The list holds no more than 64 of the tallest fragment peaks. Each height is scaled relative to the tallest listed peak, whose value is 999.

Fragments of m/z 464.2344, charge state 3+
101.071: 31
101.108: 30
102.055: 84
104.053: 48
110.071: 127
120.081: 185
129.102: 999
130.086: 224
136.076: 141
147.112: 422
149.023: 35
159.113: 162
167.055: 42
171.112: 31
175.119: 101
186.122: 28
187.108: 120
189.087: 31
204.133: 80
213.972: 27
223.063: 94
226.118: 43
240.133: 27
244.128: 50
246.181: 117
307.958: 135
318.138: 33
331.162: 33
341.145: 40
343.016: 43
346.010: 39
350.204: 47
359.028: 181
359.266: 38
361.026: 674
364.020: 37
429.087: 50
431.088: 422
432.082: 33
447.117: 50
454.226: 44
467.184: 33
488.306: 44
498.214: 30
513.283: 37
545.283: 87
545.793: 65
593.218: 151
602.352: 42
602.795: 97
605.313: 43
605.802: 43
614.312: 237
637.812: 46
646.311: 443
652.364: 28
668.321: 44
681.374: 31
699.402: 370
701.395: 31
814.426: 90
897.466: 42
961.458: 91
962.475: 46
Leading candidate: VSDKM[Oxidation]DPNELVK (confidence 0.99)
Modifications: oxidation on M5
Chemical formula: C58H99N15O22S
Calculated monoisotopic mass: 1389.6810 Da
Precursor mass error: +0.3 ppm
Explained intensity: 54%
Bonds covered: 11 of 11
Measured neutral mass: 1389.681 Da
Order taken from the database: none
Fragment matches: y1 at 147.112, y2 at 246.181, y3 at 359.266, y4 at 488.306, y5 at 602.352, y6 at 699.402, y6(2+) at 350.204, y7 at 814.426, y8 at 961.458, y9(2+) at 545.283, y10(2+) at 602.795, y11(2+) at 646.311, b2 at 187.108, y1-H2O at 129.102, y1-NH3 at 130.086, y8-CH4SO at 897.466, y9-CH4SO(2+) at 513.283, y11-CH4SO(2+) at 614.312, a2 at 159.113, internal SDK at 331.162, internal PNE at 341.145, internal PNEL at 454.226, K immonium at 101.108, E immonium at 102.055, M immonium at 104.053

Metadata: Proteolysis: trypsin. Which instrument? Q Exactive HF.